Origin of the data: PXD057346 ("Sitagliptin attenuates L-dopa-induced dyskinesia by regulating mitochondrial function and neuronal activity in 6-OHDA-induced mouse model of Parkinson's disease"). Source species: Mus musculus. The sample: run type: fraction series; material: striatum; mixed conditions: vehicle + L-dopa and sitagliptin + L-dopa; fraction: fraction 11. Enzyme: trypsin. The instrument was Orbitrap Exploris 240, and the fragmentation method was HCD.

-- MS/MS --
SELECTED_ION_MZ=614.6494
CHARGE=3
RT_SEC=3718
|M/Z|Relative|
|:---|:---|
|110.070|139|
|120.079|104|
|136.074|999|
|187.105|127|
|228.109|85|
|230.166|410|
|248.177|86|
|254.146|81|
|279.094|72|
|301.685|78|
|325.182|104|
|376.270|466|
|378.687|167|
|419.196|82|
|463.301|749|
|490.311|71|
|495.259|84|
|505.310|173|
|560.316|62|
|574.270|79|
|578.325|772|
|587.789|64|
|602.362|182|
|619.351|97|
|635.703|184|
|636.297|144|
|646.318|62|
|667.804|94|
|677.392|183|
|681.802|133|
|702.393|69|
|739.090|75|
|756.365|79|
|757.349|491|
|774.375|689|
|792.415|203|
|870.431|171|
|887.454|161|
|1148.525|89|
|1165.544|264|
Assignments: 376.27 is y1; 463.30 is y2; 578.33 is y3; 677.39 is y4; 792.42 is y5; 774.38 is b6; 887.45 is b7; 1165.54 is b9; 560.32 is y3-H2O; 495.26 is b4-NH3; 756.37 is b6-H2O; 757.35 is b6-NH3; 378.69 is b6-H2O++; 870.43 is b7-NH3; 1148.53 is b9-NH3; 574.27 is b9-H2O++; 681.80 is b11-NH3++; 279.09 is internal YD; 419.20 is internal RFD; 120.08 is Imm-F; 136.07 is Imm-Y; 230.17 is whole tag
Leading candidate: QNLRFDLYDVDSK[TMT6plex], confident, 99%
Calculated monoisotopic mass: 1840.9522 Da; Share of listed intensity explained: 77%; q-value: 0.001; Source protein: Copine-5 (Cpne5, Q8JZW4); Protein positions: 90-102; Measured neutral mass: 1840.926 Da